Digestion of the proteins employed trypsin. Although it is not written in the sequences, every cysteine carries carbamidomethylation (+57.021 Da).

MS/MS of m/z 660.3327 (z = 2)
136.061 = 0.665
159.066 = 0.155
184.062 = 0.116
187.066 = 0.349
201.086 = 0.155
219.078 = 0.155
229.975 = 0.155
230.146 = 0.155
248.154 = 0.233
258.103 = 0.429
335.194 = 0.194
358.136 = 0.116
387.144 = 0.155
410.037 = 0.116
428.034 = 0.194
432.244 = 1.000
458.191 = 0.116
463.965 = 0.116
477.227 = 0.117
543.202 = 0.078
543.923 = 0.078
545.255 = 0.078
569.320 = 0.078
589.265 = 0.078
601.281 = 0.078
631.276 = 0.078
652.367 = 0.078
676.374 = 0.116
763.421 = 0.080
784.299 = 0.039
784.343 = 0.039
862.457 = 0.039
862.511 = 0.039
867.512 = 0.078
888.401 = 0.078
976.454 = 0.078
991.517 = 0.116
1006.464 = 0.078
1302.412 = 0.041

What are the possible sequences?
{"ADAAEVSMIPSTK": "99%"}

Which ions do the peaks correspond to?
187.066 = b2; 201.086 = int(AE); 219.078 = int(SM); 230.146 = y2-H2O; 248.154 = y2; 258.103 = b3; 335.194 = y3; 387.144 = int(DAAE); 432.244 = y4; 458.191 = b5; 676.374 = y6; 763.421 = y7; 862.457 = y8; 888.401 = b9; 991.517 = y9

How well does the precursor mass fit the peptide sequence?
The mass error is +5.3 ppm, as the calculated m/z is 660.3292.

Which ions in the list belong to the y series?
y2, y3, y4, y6, y7, y8 and y9.

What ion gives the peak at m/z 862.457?
Identity of m/z 862.457: y8 - the last 8 residues (VSMIPSTK), charge 1+.